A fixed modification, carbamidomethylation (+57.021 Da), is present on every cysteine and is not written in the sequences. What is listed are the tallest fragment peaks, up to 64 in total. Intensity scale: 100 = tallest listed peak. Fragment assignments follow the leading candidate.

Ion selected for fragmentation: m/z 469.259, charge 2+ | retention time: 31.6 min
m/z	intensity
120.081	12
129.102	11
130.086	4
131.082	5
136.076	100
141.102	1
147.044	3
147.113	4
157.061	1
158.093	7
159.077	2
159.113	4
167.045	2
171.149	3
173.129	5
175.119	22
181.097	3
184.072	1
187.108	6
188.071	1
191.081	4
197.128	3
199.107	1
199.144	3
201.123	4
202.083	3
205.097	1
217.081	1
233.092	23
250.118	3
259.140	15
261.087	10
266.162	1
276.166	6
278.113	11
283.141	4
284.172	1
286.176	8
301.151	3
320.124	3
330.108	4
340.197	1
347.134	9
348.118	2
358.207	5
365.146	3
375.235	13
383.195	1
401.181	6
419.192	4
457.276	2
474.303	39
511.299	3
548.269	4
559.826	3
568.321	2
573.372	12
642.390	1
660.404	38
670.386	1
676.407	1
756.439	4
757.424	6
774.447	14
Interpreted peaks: Y immonium = 136.076, y1-NH3 = 158.093, int(SV-CO) = 159.113, int(VV-CO) = 171.149, int(VT-CO) = 173.129, y1 = 175.119, int(NS-H2O) = 184.072, int(SV) = 187.108, int(VV) = 199.144, int(VT) = 201.123, int(NS) = 202.083, a2 = 250.118, y2-NH3 = 259.140, b2-NH3 = 261.087, y2 = 276.166, b2 = 278.113, int(NSV-H2O) = 283.141, int(SVV) = 286.176, int(NSV) = 301.151, b3-H2O = 347.134, b3-NH3 = 348.118, y3-NH3 = 358.207, b3 = 365.146, y3 = 375.235, y4-NH3 = 457.276, y4 = 474.303, y5 = 573.372, y6-H2O = 642.390, y6 = 660.404, y7-H2O = 756.439, y7-NH3 = 757.424, y7 = 774.447
Suggested sequence: YNSVVVTR
Match confidence: 99%
Calculated monoisotopic mass: 936.5029 Da
Protein's organism: Treponema denticola
Residues whose order the peaks leave open: none

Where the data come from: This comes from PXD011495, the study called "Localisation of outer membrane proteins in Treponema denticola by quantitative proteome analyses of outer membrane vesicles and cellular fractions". The biological source of the sample is Treponema denticola ATCC 35405. Experimental condition: strain: ATCC 35405. Proteolysis: trypsin. Instrument: Q Exactive.